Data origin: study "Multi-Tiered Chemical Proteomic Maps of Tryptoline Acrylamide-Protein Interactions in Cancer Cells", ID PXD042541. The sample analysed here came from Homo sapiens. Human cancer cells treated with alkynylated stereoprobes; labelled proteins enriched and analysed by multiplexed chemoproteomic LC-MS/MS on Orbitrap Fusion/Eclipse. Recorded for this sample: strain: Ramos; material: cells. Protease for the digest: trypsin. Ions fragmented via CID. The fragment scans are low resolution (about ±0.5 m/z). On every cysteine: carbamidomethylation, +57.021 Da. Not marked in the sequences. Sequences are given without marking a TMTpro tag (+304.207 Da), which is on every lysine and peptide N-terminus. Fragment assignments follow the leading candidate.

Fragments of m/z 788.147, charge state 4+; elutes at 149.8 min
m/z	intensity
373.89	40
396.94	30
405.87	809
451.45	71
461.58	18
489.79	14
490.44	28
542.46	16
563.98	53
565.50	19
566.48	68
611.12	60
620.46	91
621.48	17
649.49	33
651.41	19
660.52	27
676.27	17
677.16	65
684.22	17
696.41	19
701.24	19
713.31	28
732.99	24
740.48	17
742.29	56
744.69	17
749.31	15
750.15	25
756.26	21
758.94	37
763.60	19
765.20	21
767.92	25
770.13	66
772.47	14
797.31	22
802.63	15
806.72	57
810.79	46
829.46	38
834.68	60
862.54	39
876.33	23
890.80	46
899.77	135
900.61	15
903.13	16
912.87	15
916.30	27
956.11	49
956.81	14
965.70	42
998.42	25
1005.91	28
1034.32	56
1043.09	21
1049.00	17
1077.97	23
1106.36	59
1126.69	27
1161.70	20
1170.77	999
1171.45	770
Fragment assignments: 451.45 y1, 566.48 y2, 405.87 y4^2, 806.72 y11^2, 899.77 y12^2, 956.11 y13^2, 1126.69 b7, 620.46 b8^2, 770.13 b10^2, 834.68 b11^2, 965.70 b13^2, 1034.32 b14^2, 1106.36 b16^2, 1170.77 b17^2
Leading candidate: FSELSEELLWEYVHSGEPM(+15.99)DK
Certainty: very high, 99%
Chemical formula: C130[13C]14H215N27[15N]4O45S
Matched intensity: 56%
Protein: Probable bifunctional dTTP/UTP pyrophosphatase/methyltransferase protein (ASMTL, O95671)
Precursor neutral mass: 3148.559 Da
Residues the ladder does not order: F1-E7, Y12-V13, S15-G16, P18-M19